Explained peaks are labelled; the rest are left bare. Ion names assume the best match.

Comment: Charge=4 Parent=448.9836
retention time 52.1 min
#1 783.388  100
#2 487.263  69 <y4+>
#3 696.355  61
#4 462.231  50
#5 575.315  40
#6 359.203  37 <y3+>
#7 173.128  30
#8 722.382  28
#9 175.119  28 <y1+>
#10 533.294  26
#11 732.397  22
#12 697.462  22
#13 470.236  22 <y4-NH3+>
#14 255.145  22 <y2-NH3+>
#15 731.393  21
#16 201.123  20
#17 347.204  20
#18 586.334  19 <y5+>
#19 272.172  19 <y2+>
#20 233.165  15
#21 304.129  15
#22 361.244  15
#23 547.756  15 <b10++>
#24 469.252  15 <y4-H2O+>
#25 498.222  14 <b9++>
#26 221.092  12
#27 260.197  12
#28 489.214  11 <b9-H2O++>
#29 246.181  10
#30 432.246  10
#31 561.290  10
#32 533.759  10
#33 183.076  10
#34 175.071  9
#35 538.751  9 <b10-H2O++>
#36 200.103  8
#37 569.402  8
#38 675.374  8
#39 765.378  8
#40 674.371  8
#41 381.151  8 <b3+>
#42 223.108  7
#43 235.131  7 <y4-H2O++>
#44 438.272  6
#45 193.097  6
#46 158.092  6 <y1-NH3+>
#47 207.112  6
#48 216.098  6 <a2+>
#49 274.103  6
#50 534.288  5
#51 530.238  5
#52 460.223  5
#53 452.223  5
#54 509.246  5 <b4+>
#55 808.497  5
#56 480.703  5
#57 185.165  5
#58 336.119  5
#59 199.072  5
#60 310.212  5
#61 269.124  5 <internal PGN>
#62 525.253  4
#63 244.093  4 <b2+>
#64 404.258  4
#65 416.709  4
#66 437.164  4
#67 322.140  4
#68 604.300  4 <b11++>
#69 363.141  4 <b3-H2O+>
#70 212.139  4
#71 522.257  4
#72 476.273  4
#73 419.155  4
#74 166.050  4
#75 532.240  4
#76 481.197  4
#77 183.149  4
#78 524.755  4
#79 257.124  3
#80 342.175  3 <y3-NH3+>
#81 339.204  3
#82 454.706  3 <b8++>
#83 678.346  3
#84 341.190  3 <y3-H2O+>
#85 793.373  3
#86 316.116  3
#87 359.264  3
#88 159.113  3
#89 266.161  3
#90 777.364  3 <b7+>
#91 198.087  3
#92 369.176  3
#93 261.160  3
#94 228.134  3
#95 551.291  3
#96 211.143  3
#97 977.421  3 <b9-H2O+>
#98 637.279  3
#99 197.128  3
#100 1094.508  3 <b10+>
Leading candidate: NEHKPGNMSVLVQSPR, secure
Mods: none | Molecular formula: C75H125N25O24S | Calculated mass: 1791.9050 Da | Precursor mass error: +0.2 ppm | Share of listed intensity explained: 30% | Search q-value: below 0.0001 | From protein: Crotonyl-CoA reductase (ccrA, Q5LXF6) | Location: 399-414 | Taxon: Ruegeria pomeroyi | Precursor neutral mass: 1791.905 Da

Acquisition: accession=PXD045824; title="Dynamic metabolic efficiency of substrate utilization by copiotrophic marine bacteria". Species listed for the study: Alteromonas macleodii and Ruegeria pomeroyi DSS-3. The proteins had been digested by trypsin. Measurements were performed with Orbitrap Fusion as the instrument.